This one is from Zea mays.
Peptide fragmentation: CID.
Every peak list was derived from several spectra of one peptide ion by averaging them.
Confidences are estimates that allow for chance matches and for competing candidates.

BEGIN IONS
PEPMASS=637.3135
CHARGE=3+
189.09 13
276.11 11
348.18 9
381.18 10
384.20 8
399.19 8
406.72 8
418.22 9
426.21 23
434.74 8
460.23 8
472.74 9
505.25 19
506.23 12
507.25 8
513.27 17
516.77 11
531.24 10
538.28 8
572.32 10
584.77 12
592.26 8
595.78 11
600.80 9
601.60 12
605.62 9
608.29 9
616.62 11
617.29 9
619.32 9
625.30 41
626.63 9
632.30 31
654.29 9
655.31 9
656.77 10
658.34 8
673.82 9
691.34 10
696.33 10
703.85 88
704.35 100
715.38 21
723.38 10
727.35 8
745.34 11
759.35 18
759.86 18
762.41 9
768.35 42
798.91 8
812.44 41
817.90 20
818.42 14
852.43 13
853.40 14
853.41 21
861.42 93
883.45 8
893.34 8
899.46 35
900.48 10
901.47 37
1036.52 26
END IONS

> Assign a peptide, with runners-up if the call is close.
STSVEPC[+57.0215]LHSPPILGC[+57.0215]R
How sure: 0.99

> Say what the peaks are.
505.25: y4
715.38: y6 +PI
812.44: y7 +P
406.72: y7^2
899.46: y8 +S
1036.52: y9 +H
655.31: y11^2 +C[+57.0215]L
703.85: y12^2 +P
768.35: y13^2 +E
817.90: y14^2 +V
861.42: y15^2 +S
608.29: y16^3 +T
189.09: b2 +ST
276.11: b3 +S
506.23: b9^2
759.86: b14^2
759.35: y13-H2O^2
852.43: y15-H2O^2
704.35: y12^2+i
900.48: y8+i